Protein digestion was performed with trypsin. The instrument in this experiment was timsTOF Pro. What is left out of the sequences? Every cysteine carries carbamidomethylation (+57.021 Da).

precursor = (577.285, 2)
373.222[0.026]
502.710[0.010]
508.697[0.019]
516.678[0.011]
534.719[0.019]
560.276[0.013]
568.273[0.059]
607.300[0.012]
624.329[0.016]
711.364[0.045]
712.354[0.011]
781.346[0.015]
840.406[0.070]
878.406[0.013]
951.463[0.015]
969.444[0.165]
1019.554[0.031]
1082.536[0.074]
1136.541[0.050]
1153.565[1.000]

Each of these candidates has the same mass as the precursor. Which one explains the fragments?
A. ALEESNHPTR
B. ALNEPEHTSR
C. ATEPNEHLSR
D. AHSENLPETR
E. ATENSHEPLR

A = ALEESNHPTR.

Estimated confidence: 0.99
Annotation:
373.22 y3+
568.27 p-H2O++
607.30 y5-NH3+
624.33 y5+
711.36 y6+
781.35 b7+
840.41 y7+
878.41 b8+
969.44 y8+
1082.54 y9+
1153.57 p+